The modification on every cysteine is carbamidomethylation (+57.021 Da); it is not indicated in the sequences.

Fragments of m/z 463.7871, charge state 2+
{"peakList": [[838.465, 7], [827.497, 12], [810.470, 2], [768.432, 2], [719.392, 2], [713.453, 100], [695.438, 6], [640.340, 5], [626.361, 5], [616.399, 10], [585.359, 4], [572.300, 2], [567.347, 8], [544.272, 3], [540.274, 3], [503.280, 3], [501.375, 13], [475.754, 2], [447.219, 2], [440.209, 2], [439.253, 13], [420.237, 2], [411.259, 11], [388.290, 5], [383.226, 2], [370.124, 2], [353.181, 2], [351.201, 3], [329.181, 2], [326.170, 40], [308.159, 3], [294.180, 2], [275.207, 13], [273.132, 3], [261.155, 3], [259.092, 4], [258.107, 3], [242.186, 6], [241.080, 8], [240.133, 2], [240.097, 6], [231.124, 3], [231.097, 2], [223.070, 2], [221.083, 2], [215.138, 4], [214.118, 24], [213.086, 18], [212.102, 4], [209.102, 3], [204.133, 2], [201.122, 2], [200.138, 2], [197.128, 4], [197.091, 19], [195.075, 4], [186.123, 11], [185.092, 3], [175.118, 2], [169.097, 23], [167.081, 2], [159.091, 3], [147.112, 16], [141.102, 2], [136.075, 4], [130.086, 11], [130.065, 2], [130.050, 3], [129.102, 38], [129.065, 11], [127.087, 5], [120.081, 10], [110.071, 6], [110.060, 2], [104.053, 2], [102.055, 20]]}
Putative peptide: VNPDLLKK
Reliability: high
Other contenders: none found
Molecular formula: C42H75N11O12
Calculated mass: 925.5597 Da
Mass error: -0.0 ppm
Matched intensity: 63%
Cleavages seen: 7 of 7
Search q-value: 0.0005
From protein: Protein SLFN14 (SLFN14, P0C7P3)
Position in protein: 262-269
Taxon: Homo sapiens
Explained peaks:
129.102: y1-H2O
130.086: y1-NH3
147.112: y1
185.092: internal PD-CO
186.123: a2
197.091: b2-NH3
212.102: internal NP
213.086: internal PD
214.118: b2
242.186: internal LK
275.207: y2
326.170: internal PDL
388.290: y3
439.253: internal PDLL
440.209: internal NPDL
501.375: y4
567.347: internal PDLLK
616.399: y5
695.438: y6-H2O
713.453: y6
810.470: y7-NH3
827.497: y7

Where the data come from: The sample is from Homo sapiens. For digestion, trypsin was used. MS used: Q Exactive. Fragment m/z values are singly charged equivalents where a charge could be assigned, and as recorded otherwise.